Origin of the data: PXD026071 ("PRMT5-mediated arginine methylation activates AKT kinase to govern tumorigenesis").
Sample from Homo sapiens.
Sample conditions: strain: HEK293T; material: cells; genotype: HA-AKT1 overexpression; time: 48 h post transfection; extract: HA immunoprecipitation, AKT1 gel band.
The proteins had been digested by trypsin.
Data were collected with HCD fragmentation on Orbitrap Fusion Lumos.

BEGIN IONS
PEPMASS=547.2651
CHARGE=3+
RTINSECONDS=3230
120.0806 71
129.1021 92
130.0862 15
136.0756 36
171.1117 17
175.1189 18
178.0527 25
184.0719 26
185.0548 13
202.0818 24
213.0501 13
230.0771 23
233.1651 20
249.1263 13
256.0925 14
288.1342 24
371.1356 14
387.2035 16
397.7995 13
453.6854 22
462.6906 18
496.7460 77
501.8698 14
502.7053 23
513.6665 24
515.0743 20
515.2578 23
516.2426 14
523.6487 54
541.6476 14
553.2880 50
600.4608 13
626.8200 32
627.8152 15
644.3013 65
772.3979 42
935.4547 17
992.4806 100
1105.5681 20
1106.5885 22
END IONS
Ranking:
- NDGTFIGYKERPQD | 99%
Modified residues: none
Chemical formula: C71H106N20O25
Theoretical neutral mass: 1638.7638 Da
Precursor error: +5.9 ppm
Bonds covered: 8 of 13
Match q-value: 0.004
Source protein: RAC-alpha serine/threonine-protein kinase (AKT1, P31749)
Organism: Homo sapiens
Cleavage: one end was not made by the enzyme
Order taken from the database: N1-D2, G3-T4, R11-D14
Peak annotations: y4+ at 515.2578, y5+ at 644.3013, y6+ at 772.3979, y7+ at 935.4547, y8+ at 992.4806, y8++ at 496.7460, y9+ at 1105.5681, y9++ at 553.2880, y10++ at 626.8200, b2+ at 230.0771, y4-H2O++ at 249.1263, b2-NH3+ at 213.0501, a2+ at 202.0818, int. IG at 171.1117, Imm-F at 120.0806, Imm-Y at 136.0756